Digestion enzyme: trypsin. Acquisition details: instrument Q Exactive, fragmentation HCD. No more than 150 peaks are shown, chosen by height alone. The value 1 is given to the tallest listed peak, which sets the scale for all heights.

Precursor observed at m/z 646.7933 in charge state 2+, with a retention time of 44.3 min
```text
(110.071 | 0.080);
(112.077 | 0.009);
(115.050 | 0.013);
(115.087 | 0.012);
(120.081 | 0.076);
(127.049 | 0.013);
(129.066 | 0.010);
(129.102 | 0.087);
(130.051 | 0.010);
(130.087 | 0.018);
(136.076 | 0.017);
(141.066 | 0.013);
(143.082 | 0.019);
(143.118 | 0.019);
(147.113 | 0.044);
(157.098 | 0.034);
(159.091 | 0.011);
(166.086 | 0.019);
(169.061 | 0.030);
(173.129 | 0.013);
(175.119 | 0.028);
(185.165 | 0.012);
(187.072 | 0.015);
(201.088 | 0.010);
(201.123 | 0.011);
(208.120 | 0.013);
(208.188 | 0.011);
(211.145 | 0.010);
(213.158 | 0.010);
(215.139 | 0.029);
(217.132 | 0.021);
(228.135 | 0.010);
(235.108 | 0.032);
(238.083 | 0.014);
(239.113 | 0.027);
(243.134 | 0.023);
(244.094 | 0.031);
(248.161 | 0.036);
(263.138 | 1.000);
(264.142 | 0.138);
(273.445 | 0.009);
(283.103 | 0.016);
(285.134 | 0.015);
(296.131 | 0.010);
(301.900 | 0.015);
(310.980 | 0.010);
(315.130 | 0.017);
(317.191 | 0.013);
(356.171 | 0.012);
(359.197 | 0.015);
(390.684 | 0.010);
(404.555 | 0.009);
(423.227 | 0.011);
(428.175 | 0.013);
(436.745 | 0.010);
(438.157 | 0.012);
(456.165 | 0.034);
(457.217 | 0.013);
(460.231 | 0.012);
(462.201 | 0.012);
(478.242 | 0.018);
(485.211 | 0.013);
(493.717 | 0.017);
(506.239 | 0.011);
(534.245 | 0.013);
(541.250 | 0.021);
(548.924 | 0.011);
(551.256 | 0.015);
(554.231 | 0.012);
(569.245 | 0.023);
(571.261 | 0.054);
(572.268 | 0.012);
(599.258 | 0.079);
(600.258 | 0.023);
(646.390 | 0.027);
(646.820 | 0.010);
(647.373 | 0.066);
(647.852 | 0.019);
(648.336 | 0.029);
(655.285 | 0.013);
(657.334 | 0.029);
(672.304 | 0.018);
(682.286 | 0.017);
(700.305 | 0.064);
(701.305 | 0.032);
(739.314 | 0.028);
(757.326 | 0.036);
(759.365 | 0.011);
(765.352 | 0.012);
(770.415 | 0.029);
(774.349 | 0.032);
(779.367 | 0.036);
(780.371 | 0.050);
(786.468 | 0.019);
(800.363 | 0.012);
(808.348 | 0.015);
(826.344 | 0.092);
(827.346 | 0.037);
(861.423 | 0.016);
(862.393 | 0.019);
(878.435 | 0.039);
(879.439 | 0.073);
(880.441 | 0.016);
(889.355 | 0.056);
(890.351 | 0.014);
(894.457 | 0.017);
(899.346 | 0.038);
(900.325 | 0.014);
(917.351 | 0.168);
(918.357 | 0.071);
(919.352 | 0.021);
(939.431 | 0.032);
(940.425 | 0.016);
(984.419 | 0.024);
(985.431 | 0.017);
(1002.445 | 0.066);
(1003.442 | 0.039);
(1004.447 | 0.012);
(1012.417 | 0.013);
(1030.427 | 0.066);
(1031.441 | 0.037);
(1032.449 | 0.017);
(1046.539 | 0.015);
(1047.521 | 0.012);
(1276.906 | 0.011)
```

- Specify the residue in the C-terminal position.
  Phenylalanine, i.e. F.

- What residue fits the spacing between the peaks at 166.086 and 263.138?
  With a residue mass of 97.053, proline (P) matches the gap of 97.052.

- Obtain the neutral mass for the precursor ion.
  First m/z − 1.00728, then × 2: 1291.572 Da.

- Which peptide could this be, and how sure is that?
  GGEAFHTGC[Carbamidomethyl]IPF
Match confidence: 0.99

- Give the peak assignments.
  110.071 (imm(H)), 115.050 (b2), 120.081 (imm(F)), 166.086 (y1), 169.061 (int GE-H2O), 187.072 (int GE), 201.088 (int EA), 211.145 (int IP), 239.113 (int HT), 244.094 (b3), 263.138 (y2), 264.142 (y2 M+1), 285.134 (int FH), 315.130 (b4), 356.171 (int AFH), 456.165 (int HTGC[Carbamidomethyl]), 457.217 (int AFHT), 462.201 (b5), 485.211 (int EAFH), 571.261 (a6), 572.268 (a6 M+1), 599.258 (b6), 600.258 (b6 M+1), 682.286 (b7-H2O), 700.305 (b7), 701.305 (b7 M+1), 739.314 (b8-H2O), 757.326 (b8), 899.346 (b9-H2O), 917.351 (b9), 918.357 (b9 M+1), 1002.445 (a10), 1003.442 (a10 M+1), 1004.447 (a10 M+2), 1012.417 (b10-H2O), 1030.427 (b10)

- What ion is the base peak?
  m/z 263.138 is identified as y2, representing the last 2 residues (PF), charge 1+.

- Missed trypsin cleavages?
  No, none.

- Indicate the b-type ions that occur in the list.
  b2, b3, b4, b5, b6, b7, b8, b9 and b10.